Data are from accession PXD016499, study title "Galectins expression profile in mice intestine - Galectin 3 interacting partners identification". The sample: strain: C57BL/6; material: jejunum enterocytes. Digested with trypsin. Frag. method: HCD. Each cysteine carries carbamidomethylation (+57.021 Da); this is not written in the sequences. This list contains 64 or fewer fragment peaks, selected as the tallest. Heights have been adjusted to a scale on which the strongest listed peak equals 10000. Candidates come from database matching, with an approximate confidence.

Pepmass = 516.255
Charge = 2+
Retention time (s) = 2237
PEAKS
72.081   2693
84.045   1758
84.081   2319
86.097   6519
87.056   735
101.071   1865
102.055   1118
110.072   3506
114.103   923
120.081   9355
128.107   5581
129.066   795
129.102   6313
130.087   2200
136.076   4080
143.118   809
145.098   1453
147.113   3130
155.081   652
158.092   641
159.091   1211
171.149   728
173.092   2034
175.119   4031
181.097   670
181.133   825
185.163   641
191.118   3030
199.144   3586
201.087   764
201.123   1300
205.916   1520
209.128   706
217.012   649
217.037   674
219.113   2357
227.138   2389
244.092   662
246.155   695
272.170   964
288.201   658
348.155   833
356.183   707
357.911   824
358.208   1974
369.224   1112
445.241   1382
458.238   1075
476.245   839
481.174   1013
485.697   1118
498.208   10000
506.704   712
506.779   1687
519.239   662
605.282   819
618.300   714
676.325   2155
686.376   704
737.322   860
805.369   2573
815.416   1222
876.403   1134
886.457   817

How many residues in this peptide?
Residues: 9.

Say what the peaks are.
{"imm(E-H2O)": 84.045, "imm(L/I)": 86.097, "imm(E)": 102.055, "a1": 128.107, "y1-NH3": 158.092, "y1": 175.119, "a2": 199.144, "b2-H2O": 209.128, "b2": 227.138, "y2": 246.155, "b3": 356.183, "y4-H2O": 458.238, "y4": 476.245, "y5": 605.282, "y6": 676.325, "y7": 805.369, "y8": 876.403}

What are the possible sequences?
(+42.01)-LAEAEETAR, 85%; else none of these, 15%

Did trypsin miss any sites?
The peptide contains none.